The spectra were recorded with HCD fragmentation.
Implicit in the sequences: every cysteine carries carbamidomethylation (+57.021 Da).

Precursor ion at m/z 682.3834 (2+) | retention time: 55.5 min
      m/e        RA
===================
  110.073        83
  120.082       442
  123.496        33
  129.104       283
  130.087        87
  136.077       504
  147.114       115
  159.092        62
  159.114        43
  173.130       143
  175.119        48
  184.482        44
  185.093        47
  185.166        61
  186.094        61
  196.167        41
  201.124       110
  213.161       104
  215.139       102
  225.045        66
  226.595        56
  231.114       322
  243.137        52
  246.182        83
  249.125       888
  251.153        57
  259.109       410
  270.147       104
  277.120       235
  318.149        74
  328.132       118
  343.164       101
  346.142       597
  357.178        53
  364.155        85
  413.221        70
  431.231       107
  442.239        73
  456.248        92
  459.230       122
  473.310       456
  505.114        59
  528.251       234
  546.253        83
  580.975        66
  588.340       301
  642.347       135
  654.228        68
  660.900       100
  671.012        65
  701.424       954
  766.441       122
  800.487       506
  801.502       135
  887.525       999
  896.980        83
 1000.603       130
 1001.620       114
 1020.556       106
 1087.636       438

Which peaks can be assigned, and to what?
{"y1 +K": 147.114, "y2 +V": 246.182, "y5 +GAV": 473.310, "y6 +D": 588.340, "y7 +L": 701.424, "y8 +V": 800.487, "y9 +S": 887.525, "y10 +L": 1000.603, "y11 +S": 1087.636, "b2 +EF": 277.120, "b3 +S": 364.155, "y1-H2O": 129.104, "y1-NH3": 130.087, "b2-H2O": 259.109, "b3-H2O": 346.142, "b4-H2O": 459.230, "b5-H2O": 546.253, "a2": 249.125, "internal SL-CO": 173.130, "internal VL-CO": 185.166, "internal SL": 201.124, "internal VL": 213.161, "internal DGAV": 343.164, "internal LDGA": 357.178, "Imm-F": 120.082}

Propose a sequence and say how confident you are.
1) EFSLSVLDGAVVK [almost certain, 99%]